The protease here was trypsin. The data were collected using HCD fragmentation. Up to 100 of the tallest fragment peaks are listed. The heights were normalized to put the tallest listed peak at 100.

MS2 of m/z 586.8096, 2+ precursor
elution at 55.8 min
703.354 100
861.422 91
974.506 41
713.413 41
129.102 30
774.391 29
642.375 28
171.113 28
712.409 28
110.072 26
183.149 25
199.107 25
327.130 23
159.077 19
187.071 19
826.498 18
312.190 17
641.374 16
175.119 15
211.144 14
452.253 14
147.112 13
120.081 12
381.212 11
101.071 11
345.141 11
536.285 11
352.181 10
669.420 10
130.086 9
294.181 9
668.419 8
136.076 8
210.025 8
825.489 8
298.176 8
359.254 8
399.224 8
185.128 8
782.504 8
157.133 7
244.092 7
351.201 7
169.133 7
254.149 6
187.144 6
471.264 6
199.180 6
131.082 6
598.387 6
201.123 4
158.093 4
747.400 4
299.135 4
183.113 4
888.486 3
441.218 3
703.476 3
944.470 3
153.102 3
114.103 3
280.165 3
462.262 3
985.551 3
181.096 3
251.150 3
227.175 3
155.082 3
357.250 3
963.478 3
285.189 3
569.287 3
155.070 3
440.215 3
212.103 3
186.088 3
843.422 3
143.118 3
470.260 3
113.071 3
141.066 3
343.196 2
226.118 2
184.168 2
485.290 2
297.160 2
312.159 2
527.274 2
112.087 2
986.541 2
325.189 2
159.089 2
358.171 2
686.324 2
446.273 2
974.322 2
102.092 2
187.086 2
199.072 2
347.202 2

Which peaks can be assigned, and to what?
175.119 y1, 347.202 y3, 446.273 y4, 703.354 y6, 352.181 y6²⁺, 774.391 y7, 861.422 y8, 974.506 y9, 536.285 y10²⁺, 199.107 b2, 312.190 b3, 399.224 b4, 470.260 b5, 158.093 y1-NH3, 686.324 y6-NH3, 843.422 y8-H2O, 527.274 y10-H2O²⁺, 181.096 b2-H2O, 294.181 b3-H2O, 381.212 b4-H2O, 452.253 b5-H2O, 171.113 a2, 131.082 internal SA-CO, 141.066 internal SA-H2O, 159.077 internal SA, 183.113 internal LS-H2O, 183.149 internal PL-CO, 201.123 internal LS, 211.144 internal PL, 280.165 internal PLS-H2O, 298.176 internal PLS, 112.087 imm R-NH3

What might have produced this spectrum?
{"TPLSAPC(+57.02)VATR": 0.99}

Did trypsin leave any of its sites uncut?
No missed cleavages.

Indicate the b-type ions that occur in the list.
b2, b3, b4 and b5.

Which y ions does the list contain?
y1, y3, y4, y6, y7, y8, y9 and y10.